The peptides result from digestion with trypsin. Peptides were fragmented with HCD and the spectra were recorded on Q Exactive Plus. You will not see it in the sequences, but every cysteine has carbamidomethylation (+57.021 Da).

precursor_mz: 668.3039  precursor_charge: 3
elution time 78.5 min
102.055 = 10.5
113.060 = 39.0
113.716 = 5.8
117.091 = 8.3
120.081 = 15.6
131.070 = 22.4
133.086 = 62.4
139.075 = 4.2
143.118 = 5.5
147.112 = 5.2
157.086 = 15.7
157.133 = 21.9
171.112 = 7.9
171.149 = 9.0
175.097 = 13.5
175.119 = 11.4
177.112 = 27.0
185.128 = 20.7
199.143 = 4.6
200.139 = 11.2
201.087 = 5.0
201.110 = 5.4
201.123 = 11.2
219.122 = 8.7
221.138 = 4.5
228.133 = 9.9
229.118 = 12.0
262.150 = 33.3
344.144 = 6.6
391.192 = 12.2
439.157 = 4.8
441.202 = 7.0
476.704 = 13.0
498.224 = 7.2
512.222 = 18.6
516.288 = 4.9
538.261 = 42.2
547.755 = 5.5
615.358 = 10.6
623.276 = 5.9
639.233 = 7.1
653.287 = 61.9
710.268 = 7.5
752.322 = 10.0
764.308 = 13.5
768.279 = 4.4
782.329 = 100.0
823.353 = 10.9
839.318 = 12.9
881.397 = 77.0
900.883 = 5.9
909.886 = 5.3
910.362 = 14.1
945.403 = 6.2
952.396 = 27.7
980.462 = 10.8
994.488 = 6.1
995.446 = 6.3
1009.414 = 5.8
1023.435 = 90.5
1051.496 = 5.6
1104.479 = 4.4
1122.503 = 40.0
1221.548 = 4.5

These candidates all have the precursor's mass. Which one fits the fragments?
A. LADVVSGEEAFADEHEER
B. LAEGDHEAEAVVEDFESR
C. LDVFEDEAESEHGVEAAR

LAEGDHEAEAVVEDFESR (B).

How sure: 99%
Marked peaks: 102.055 is imm(E), 120.081 is imm(F), 143.118 is AV-CO internal, 157.133 is a2, 171.112 is AV internal, 171.149 is VV-CO internal, 175.119 is y1, 185.128 is b2, 199.143 is VV internal, 201.087 is AE internal, 201.123 is VE-CO internal, 229.118 is VE internal, 262.150 is y2, 344.144 is VED internal, 391.192 is y3, 439.157 is EGDH internal, 441.202 is y7^2, 476.704 is b9^2, 512.222 is b10^2, 538.261 is y4, 623.276 is b6, 653.287 is y5, 752.322 is b7, 782.329 is y6, 823.353 is b8, 881.397 is y7, 900.883 is y16-H2O^2, 909.886 is y16^2, 945.403 is y17^2, 952.396 is b9, 980.462 is y8, 995.446 is a10, 1023.435 is b10, 1051.496 is y9, 1122.503 is b11